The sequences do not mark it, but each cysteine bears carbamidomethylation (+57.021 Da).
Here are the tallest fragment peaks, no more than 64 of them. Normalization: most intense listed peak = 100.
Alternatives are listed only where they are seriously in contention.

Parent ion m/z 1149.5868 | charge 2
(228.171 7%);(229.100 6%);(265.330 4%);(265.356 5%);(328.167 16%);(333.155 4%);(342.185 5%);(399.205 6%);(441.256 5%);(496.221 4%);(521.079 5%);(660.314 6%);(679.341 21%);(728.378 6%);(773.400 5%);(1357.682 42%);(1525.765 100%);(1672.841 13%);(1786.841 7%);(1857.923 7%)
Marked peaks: 1357.68 (y12), 679.34 (y12²⁺), 1525.77 (y14 +PA), 1672.84 (y15 +F), 1857.92 (y17 +AN), 342.19 (b3 +LPM), 441.26 (b4 +V), 773.40 (b7 +ANF), 229.10 (int. PM), 328.17 (int. PMV), 333.16 (int. ANF), 399.21 (int. PMVA)
Possible sequences: {"LPMVANFPAPPTEEASTAIWR": 0.90}
Mods: none
Precursor error: +3.3 ppm
Share of listed intensity explained: 84%
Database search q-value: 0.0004
Source protein: Soluble lytic murein transglycosylase SdpA (sdpA, A0A0H3C7P1)
Location: 285-305
Neutral mass: 2297.159 Da
Cleavage: one end was not made by the enzyme

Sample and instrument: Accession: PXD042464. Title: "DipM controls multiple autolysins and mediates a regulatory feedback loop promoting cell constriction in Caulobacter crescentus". The sample was obtained from Caulobacter vibrioides. The study maps protein interaction partners of the cell-division regulator DipM and its autolysin targets in Caulobacter crescentus by crosslinking co-immunoprecipitation and mass spectrometry. These runs belong to the SdpA-FLAG bait experiment, in which the FLAG-tagged lytic transglycosylase SdpA is compared with an untagged SdpA control strain. Formaldehyde-crosslinked cells grown in M2G with xylose were lysed (French press, Triton X-100), anti-FLAG magnetic bead pull-down, on-bead trypsin digestion, C18 cleanup, LC-MS/MS on Q Exactive Plus. Experimental condition: strain: NA1000 derivative; material: cells; extract: anti-FLAG co-immunoprecipitation after formaldehyde crosslinking. The digest was prepared with trypsin. Data were collected with HCD fragmentation on Q Exactive Plus.